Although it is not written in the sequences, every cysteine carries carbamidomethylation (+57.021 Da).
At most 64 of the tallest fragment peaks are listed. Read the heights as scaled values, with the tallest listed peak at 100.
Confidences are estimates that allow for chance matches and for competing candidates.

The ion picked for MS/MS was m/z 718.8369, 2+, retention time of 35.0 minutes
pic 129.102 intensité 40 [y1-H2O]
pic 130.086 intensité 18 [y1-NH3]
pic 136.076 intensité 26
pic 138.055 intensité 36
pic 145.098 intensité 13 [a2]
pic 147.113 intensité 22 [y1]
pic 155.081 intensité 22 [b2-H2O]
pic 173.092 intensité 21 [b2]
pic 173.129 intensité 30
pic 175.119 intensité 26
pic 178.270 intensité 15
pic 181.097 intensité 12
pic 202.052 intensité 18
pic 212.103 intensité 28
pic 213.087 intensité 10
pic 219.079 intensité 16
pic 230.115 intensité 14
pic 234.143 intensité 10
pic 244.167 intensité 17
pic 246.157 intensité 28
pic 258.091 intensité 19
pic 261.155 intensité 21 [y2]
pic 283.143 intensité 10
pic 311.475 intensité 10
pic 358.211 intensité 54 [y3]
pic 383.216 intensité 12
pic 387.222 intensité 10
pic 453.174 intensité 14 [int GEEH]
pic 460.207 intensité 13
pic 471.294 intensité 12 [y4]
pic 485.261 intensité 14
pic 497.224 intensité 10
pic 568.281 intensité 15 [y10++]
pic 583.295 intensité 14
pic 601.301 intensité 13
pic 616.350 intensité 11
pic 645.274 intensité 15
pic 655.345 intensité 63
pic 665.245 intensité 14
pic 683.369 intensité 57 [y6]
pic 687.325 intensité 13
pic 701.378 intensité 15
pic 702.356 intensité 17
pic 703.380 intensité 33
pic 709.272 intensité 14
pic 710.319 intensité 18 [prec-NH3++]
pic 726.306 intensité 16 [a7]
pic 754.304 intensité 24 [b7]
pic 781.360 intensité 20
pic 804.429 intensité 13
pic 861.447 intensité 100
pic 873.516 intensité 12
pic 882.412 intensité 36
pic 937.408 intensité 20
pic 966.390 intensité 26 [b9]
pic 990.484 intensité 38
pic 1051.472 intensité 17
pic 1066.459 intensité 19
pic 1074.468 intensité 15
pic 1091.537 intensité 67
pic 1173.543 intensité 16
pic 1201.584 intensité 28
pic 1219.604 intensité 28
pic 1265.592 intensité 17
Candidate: ATEGEEHPDLPNK
Estimated confidence: very high, 99%
Mods: none
Molecular formula: C60H93N17O24
Calculated monoisotopic mass: 1435.6579 Da
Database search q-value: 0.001
Source protein: Saccharopine dehydrogenase NADP binding domain-containing protein (g.31487, A0A1B6H2S7)
Position in protein: 336-348
Neutral mass: 1435.659 Da
Order not fixed by the main ion series: A1-T2, G4-H7, P8-D9
Probably co-isolated: AM[Oxidation]QTEGTSIQEAR (2+), giving 175.119: y1, 219.079: b2, 246.157: y2, 703.380: y6, 804.429: y7, 861.447: y8, 990.484: y9, 1091.537: y10, 1219.604: y11

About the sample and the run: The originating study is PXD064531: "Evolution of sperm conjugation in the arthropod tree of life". Recorded for this sample: organism: Cuerna striata; material: spermatostyles (pooled from several males); extract: SDS-PAGE gel slice, in-gel tryptic digest; fraction: gel slice 2. Proteins were proteolysed with trypsin. The experiment used Orbitrap Fusion Lumos as its mass spectrometer.